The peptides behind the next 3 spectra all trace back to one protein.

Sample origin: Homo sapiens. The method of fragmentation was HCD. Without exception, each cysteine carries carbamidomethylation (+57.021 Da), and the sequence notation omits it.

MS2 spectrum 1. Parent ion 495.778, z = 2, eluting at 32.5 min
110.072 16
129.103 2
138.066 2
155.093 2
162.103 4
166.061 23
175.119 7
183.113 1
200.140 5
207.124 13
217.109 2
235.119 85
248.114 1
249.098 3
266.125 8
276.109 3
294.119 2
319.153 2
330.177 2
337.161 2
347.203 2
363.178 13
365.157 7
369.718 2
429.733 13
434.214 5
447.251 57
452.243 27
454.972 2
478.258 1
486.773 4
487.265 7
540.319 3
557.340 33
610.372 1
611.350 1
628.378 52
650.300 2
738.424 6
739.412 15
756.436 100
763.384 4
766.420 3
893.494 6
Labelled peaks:
m/z 110.07: H immonium
m/z 175.12: y1
m/z 207.12: a2
m/z 217.11: b2-H2O
m/z 235.12: b2
m/z 266.13: HQ internal
m/z 330.18: y3-NH3
m/z 337.16: HQA internal
m/z 347.20: y3
m/z 363.18: b3
m/z 369.72: y7-H2O 2+
m/z 434.21: b4
m/z 447.25: y8 2+
m/z 486.77: precursor-H2O 2+
m/z 487.27: precursor-NH3 2+
m/z 540.32: y5-NH3
m/z 557.34: y5
m/z 610.37: y6-H2O
m/z 611.35: y6-NH3
m/z 628.38: y6
m/z 738.42: y7-H2O
m/z 739.41: y7-NH3
m/z 756.44: y7
m/z 893.49: y8
Best candidate: PHQAPLTAR, 0.99

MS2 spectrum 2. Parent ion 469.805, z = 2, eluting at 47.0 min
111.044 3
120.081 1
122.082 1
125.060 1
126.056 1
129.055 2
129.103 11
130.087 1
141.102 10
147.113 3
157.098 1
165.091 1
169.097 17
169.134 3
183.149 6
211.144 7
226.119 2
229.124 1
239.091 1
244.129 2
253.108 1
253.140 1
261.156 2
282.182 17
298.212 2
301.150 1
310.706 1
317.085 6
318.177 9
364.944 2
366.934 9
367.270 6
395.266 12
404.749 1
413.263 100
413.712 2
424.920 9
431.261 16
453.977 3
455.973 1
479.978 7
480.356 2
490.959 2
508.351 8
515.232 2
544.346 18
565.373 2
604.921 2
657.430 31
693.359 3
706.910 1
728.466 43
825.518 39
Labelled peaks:
m/z 129.10: y1-H2O
m/z 130.09: y1-NH3
m/z 141.10: PA-CO internal
m/z 147.11: y1
m/z 169.10: PA internal
m/z 183.15: a2
m/z 211.14: b2
m/z 244.13: y2-NH3
m/z 261.16: y2
m/z 282.18: b3
m/z 298.21: ALL internal
m/z 301.15: y3-NH3
m/z 318.18: y3
m/z 367.27: a4
m/z 395.27: b4
m/z 404.75: y8-NH3 2+
m/z 413.26: y8 2+
m/z 431.26: y4
m/z 480.36: a5
m/z 508.35: b5
m/z 544.35: y5
m/z 565.37: PALLLG internal
m/z 657.43: y6
m/z 728.47: y7
m/z 825.52: y8
Best candidate: IPALLLGNK, 0.99

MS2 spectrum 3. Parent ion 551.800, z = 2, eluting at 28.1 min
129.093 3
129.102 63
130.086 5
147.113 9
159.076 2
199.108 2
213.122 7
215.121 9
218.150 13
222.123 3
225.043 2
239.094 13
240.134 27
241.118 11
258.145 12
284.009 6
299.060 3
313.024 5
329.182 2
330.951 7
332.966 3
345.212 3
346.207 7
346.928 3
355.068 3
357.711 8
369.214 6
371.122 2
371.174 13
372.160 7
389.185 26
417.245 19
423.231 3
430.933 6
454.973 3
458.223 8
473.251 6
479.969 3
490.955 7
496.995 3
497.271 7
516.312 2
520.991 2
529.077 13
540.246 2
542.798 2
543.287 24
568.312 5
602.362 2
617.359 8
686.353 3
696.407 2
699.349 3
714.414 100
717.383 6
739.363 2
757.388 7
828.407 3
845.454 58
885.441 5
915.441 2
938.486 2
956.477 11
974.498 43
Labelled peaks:
m/z 129.10: y1-H2O
m/z 130.09: y1-NH3
m/z 147.11: y1
m/z 199.11: PT internal
m/z 218.15: y2
m/z 240.13: b2-H2O
m/z 241.12: b2-NH3
m/z 258.15: b2
m/z 329.18: y3-NH3
m/z 346.21: y3
m/z 357.71: y7 2+
m/z 369.21: PTVA internal
m/z 371.17: b3-H2O
m/z 372.16: b3-NH3
m/z 389.19: b3
m/z 417.25: y4
m/z 423.23: y8 2+
m/z 497.27: PTVAQ internal
m/z 516.31: y5
m/z 542.80: precursor-H2O 2+
m/z 543.29: precursor-NH3 2+
m/z 568.31: PTVAQA internal
m/z 617.36: y6
m/z 686.35: b6
m/z 696.41: y7-H2O
m/z 714.41: y7
m/z 757.39: b7
m/z 845.45: y8
m/z 885.44: b8
m/z 956.48: b9
m/z 974.50: y9
Best candidate: KEMPTVAQAK, 0.99

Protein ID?
Ras-like protein family member 12 (RASL12, Q9NYN1).

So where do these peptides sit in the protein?
IPALLLGNK (127-135), PHQAPLTAR (205-213), KEMPTVAQAK (230-239).

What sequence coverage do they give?
Together they cover 28 out of 266 residues (11%).